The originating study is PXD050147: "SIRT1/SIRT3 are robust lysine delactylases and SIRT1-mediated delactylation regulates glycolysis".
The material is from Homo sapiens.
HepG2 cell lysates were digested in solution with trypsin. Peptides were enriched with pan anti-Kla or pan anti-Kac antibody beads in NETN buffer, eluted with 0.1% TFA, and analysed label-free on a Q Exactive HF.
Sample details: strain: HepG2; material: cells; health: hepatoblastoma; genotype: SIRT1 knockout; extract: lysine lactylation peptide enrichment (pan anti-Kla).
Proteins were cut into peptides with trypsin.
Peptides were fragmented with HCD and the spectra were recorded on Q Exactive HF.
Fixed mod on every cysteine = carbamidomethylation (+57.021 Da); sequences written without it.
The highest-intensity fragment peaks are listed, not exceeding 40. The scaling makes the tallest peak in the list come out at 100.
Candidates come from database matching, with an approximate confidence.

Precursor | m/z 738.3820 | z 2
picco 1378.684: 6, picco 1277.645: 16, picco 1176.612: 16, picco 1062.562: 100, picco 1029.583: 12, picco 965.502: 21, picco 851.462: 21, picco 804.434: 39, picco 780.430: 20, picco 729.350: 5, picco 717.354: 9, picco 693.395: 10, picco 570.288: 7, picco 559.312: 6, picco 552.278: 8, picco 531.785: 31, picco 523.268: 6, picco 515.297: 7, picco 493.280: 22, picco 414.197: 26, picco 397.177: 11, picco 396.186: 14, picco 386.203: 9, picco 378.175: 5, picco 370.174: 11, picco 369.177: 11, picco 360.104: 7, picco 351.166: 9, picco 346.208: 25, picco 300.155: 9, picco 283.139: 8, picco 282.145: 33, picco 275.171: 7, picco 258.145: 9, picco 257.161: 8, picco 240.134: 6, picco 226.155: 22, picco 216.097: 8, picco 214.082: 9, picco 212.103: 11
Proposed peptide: PTTNPNASK[+72.0211]FAQK
Probability: 90%
Modifications: lactylation on K9
Chemical formula: C64H102N18O22
Mass error: +5.3 ppm
Backbone bonds with an ion: 11 of 12
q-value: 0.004
Taxon: Homo sapiens
Observed mass: 1474.749 Da
Fragment matches: {"212.10": "int NP", "216.10": "int TN", "257.16": "y2-H2O", "258.15": "y2-NH3", "275.17": "y2", "282.15": "b3-H2O", "283.14": "int PNA", "300.16": "b3", "346.21": "y3", "370.17": "int PNAS", "386.20": "a4", "396.19": "b4-H2O", "397.18": "b4-NH3", "414.20": "b4", "493.28": "y4", "523.27": "y9-NH3^2", "531.79": "y9^2", "570.29": "int PNASK[+72.0211]", "693.40": "y5", "717.35": "int PNASK[+72.0211]F", "780.43": "y6", "851.46": "y7", "965.50": "y8", "1062.56": "y9", "1176.61": "y10", "1277.65": "y11", "1378.68": "y12"}